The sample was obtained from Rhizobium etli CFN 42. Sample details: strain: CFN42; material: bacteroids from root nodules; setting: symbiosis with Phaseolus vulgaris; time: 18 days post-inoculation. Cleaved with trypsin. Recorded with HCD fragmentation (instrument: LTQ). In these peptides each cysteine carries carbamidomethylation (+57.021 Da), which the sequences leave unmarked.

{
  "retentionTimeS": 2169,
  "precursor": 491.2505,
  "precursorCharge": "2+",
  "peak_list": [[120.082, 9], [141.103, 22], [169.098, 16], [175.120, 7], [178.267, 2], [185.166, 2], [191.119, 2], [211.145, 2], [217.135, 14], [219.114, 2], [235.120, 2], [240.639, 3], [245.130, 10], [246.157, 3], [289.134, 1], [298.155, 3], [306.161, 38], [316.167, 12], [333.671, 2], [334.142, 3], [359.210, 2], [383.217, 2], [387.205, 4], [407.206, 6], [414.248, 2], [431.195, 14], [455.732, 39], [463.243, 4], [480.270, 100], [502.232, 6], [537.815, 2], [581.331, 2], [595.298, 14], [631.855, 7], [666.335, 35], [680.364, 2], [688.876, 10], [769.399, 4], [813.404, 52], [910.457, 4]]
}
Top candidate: APFADPHAR [high]
Backbone bonds with an ion: 8 of 8; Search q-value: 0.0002; Protein: L-ribulokinase protein (rtlK, Q2K6L9); Protein positions: 391-399; Observed mass: 980.486 Da; Order not shown by the fragments: none
Identified fragments:
120.082,immonium F
141.103,a2
169.098,b2
175.120,y1
191.119,int FA-CO
217.135,int PF-CO
219.114,int FA
235.120,int PH
240.639,y4^2+
245.130,int PF
246.157,y2
298.155,y5^2+
316.167,b3
333.671,y6^2+
334.142,int FAD
359.210,a4
383.217,y3
387.205,b4
407.206,y7^2+
431.195,int PFAD
455.732,y8^2+
463.243,y4-NH3
480.270,y4
502.232,b5
595.298,y5
666.335,y6
813.404,y7
910.457,y8